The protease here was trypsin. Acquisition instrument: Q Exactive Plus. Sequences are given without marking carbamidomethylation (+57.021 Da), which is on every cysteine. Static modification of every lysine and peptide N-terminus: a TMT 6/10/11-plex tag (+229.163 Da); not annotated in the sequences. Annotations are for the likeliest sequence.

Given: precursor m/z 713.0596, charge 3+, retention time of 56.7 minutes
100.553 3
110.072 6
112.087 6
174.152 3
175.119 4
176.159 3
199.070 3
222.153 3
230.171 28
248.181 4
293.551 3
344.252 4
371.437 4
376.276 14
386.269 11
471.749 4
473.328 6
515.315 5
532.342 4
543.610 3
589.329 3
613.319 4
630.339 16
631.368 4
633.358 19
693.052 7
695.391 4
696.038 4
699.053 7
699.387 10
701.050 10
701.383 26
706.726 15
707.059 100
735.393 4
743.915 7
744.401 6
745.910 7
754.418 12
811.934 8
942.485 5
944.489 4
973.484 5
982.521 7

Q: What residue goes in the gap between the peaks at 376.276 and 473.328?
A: The spacing comes out at 97.052. That corresponds to proline (P), residue mass 97.053.

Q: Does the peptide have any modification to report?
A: Yes. What should be reported: deamidation on N3.

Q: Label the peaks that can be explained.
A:
- 376.276: y1
- 473.328: y2
- 633.358: y3
- 942.485: y6
- 471.749: y6(2+)
- 754.418: y11(2+)
- 811.934: y12(2+)
- 386.269: b1
- 515.315: b2
- 630.339: b3
- 695.391: b10(2+)
- 589.329: y8-H2O(2+)
- 745.910: y11-NH3(2+)
- 613.319: b3-NH3
- 743.915: b11-H2O(2+)
- 744.401: b11-NH3(2+)
- 707.059: precursor-H2O(3+)
- 112.087: imm(R-NH3)
- 230.171: tag ion

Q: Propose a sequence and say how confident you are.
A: REN(deam)GRVPRPPDCPK (99%)

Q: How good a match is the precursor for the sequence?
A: By calculation the m/z is 713.0615, which means an error of -2.7 ppm.

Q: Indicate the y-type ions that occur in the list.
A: y1, y2, y3, y6, y11 and y12.

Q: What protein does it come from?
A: Ig-like domain-containing protein (A0A8C0M9A5), residues 298 to 311; the same sequence is also encoded elsewhere (other genes: 16).